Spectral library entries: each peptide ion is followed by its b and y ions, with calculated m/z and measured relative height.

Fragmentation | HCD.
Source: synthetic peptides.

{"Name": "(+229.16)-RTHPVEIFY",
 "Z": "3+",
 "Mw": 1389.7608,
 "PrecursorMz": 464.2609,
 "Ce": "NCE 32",
 "peak_mz": [182.081, 312.693, 329.150, 361.219, 410.753, 475.274, 531.817, 605.351, 624.378, 949.542, 1062.626],
 "i": [14, 2, 3, 2, 9, 100, 28, 5, 4, 7, 1],
 "annotation": ["y1", "b3++", "y2", "b4++", "b5++", "b6++", "b7++", "b8++", "b3", "b6", "b7"]}

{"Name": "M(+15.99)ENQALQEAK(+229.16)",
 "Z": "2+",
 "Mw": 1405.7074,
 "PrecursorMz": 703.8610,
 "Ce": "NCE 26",
 "peak_mz": [277.085, 376.276, 391.128, 447.313, 519.187, 576.355, 590.224, 817.498, 831.367, 888.535, 960.409, 1016.594, 1031.446],
 "i": [26, 58, 20, 69, 41, 84, 49, 100, 18, 62, 8, 26, 9],
 "annotation": ["b2", "y1", "b3", "y2", "b4", "y3", "b5", "y5", "b7", "y6", "b8", "y7", "b9"]}

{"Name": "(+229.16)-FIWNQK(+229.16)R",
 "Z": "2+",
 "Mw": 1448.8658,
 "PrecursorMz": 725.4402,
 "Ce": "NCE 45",
 "peak_mz": [175.119, 377.239, 490.323, 532.377, 660.435, 676.402, 774.478, 790.445, 918.503, 960.558, 1073.642],
 "i": [41, 100, 53, 7, 5, 17, 7, 18, 12, 12, 10],
 "annotation": ["y1", "b1", "b2", "y2", "y3", "b3", "y4", "b4", "b5", "y5", "y6"]}